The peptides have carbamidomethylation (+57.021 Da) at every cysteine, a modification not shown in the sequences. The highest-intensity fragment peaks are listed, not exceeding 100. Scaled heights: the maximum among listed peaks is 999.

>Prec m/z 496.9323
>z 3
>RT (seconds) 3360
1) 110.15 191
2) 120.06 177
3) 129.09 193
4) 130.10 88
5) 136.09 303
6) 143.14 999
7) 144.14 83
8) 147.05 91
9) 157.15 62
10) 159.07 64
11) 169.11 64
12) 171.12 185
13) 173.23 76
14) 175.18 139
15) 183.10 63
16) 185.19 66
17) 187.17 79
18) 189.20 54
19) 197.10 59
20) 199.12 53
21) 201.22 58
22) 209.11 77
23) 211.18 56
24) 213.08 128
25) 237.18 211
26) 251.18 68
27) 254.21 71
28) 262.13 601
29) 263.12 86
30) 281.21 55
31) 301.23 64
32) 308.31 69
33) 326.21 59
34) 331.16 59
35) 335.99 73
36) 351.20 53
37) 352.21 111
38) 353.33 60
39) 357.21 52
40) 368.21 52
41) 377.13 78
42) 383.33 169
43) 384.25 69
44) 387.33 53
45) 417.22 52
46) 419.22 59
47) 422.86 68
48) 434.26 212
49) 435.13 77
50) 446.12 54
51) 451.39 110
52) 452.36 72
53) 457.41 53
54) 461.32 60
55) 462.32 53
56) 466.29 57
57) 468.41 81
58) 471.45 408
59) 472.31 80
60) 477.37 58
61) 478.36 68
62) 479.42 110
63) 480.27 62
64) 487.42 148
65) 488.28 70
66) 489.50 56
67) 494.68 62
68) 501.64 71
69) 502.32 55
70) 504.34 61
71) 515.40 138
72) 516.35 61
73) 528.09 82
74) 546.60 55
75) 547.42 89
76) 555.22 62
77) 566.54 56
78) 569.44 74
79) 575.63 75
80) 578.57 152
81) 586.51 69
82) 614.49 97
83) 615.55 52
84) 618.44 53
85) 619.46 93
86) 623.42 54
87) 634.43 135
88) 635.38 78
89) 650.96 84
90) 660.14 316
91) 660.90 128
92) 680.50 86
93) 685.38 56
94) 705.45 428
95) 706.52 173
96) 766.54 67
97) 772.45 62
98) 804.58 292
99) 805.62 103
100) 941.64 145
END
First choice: GIYTIHVASLGN[+0.9840]SR
Probability correct: 99%
Competing matches: none found
Modifications: deamidation on N12; Chemical formula: C65H105N19O21; Calculated mass: 1487.7732 Da; Matched intensity: 47%; Protein match: protein-serine/threonine phosphatase (PP2CHN, S8F9U5); Residues: 273-286; Species: Toxoplasma gondii; Measured neutral mass: 1487.775 Da; Residues the ladder does not order: G1-I2
Annotation: imm(H) = 110.15 | imm(Y) = 136.09 | a2 = 143.14 | b2 = 171.12 | y1 = 175.18 | y2 = 262.13 | y3 = 377.13 | y4 = 434.26 | y4 isotope = 435.13 | y9(2+) = 471.45 | y10(2+) = 528.09 | y5 = 547.42 | y11(2+) = 578.57 | b12(2+) = 614.49 | y6 = 634.43 | y12-H2O(2+) = 650.96 | y12(2+) = 660.14 | b6 = 685.38 | y7 = 705.45 | y7 isotope = 706.52 | y8 = 804.58 | y8 isotope = 805.62 | y9 = 941.64

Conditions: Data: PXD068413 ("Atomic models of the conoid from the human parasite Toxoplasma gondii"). The analysed material came from Toxoplasma gondii. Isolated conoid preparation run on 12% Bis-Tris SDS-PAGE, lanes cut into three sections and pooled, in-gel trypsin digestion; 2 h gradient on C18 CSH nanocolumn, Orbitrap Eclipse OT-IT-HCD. The protein sample was treated with trypsin for digestion. The instrument was Orbitrap Eclipse. Low-resolution MS/MS; allow 0.5 m/z on fragment masses.